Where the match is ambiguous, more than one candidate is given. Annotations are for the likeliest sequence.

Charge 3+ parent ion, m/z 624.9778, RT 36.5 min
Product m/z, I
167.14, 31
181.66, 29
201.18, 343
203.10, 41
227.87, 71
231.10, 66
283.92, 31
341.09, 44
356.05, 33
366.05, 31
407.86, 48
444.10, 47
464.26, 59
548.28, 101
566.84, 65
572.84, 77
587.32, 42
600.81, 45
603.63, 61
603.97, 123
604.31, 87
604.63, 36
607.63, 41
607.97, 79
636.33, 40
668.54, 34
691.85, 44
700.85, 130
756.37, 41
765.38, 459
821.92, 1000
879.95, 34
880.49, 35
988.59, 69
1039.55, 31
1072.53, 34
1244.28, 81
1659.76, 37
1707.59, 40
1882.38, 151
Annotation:
y15^2+: 821.92
y14^2+: 765.38
y13^2+: 700.85
y15^3+: 548.28
b2: 231.10
y11^2+: 600.81
y13-H2O^2+: 691.85
y14-H2O^2+: 756.37
a2: 203.10
y12^2+: 636.33
y10: 1072.53
Putative IDs:
  TEIEEAKPN(-nh3)GALDEVFK - 0.35
  anything else - 0.65
Observed mass: 1871.912 Da

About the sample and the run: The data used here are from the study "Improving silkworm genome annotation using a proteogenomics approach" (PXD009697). Biological source: Bombyx mori. Digestion: trypsin. The instrument was LTQ Orbitrap.